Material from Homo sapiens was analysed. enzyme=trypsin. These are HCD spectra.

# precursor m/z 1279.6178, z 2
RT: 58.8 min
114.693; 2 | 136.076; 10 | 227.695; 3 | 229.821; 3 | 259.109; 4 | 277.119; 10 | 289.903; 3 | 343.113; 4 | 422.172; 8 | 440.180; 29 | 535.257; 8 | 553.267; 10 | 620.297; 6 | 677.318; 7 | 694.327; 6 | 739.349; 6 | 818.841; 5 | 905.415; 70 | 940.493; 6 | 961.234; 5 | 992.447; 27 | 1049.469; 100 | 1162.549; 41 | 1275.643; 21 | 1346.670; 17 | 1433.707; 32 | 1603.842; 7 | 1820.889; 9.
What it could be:
1. EFYLWTDGLSALLGSPMGSEQTR, 99%
Formula: C114H172N28O37S
Error: +2.0 ppm
Explained intensity: 90%
Cleavages seen: 14 of 22
Protein's organism: Homo sapiens
Stretches of unproven order: E1-F2, T6-D7, G8-L9, P16-M17, S19-R23
Assignments:
114.693; 2 [unassigned] | 136.076; 10 [imm Y] | 227.695; 3 [unassigned] | 229.821; 3 [unassigned] | 259.109; 4 [b2-H2O] | 277.119; 10 [b2] | 289.903; 3 [unassigned] | 343.113; 4 [unassigned] | 422.172; 8 [b3-H2O] | 440.180; 29 [b3] | 535.257; 8 [b4-H2O] | 553.267; 10 [b4] | 620.297; 6 [y5] | 677.318; 7 [y6] | 694.327; 6 [unassigned] | 739.349; 6 [b5] | 818.841; 5 [unassigned] | 905.415; 70 [y8] | 940.493; 6 [unassigned] | 961.234; 5 [unassigned] | 992.447; 27 [y9] | 1049.469; 100 [y10] | 1162.549; 41 [y11] | 1275.643; 21 [y12] | 1346.670; 17 [y13] | 1433.707; 32 [y14] | 1603.842; 7 [y16] | 1820.889; 9 [unassigned].